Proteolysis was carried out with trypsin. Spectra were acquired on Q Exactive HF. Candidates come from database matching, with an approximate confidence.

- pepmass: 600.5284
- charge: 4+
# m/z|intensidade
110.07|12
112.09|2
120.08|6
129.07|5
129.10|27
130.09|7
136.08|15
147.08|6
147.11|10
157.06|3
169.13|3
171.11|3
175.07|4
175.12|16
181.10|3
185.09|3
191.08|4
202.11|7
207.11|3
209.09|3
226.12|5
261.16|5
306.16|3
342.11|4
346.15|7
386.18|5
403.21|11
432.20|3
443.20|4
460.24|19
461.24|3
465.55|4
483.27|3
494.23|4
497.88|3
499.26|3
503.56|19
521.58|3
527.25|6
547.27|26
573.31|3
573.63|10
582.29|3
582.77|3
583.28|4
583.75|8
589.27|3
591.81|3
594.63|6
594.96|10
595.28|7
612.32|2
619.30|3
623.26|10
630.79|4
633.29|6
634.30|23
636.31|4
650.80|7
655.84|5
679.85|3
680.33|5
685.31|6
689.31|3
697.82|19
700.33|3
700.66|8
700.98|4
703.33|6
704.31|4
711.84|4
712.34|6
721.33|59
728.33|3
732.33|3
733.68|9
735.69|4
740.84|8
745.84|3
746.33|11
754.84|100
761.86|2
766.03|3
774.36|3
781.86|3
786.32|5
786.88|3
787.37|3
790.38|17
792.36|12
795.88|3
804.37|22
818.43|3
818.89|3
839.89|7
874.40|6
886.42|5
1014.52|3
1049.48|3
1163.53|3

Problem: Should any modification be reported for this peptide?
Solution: The answer is yes: cyclisation to pyroglutamate on the N-terminus.

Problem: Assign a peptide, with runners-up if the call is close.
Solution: [-17.0265]-QPHNYYSHRVENVASSSGPMR
Reliability: 99%

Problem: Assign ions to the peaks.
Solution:
m/z 110.07: imm. H
m/z 112.09: imm. R-NH3
m/z 136.08: imm. Y
m/z 147.08: internal-SS-CO
m/z 157.06: internal-SS-H2O
m/z 171.11: internal-VA
m/z 175.07: internal-SS
m/z 175.12: y1+
m/z 181.10: a2+
m/z 191.08: b2-H2O+
m/z 202.11: y3++
m/z 209.09: b2+
m/z 306.16: y2+
m/z 346.15: b3+
m/z 386.18: y3-NH3+
m/z 403.21: y3+
m/z 443.20: y4-NH3+
m/z 465.55: b11+++
m/z 499.26: internal-RVEN
m/z 503.56: b12+++
m/z 547.27: y5+
m/z 583.75: b9++
m/z 589.27: b15+++
m/z 623.26: b5+
m/z 633.29: b10++
m/z 634.30: y6+
m/z 697.82: b11++
m/z 721.33: y7+
m/z 745.84: b12-H2O++
m/z 746.33: b12-NH3++
m/z 754.84: b12++
m/z 774.36: y8-H2O+
m/z 786.32: b6+
m/z 792.36: y8+
m/z 804.37: b13++
m/z 839.89: b14++
m/z 874.40: y9-NH3+

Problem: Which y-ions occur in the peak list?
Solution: y1, y2, y3, y5, y6, y7 and y8.

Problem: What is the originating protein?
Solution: Laminin subunit beta-3 (LAMB3, Q13751), residues 73 to 93.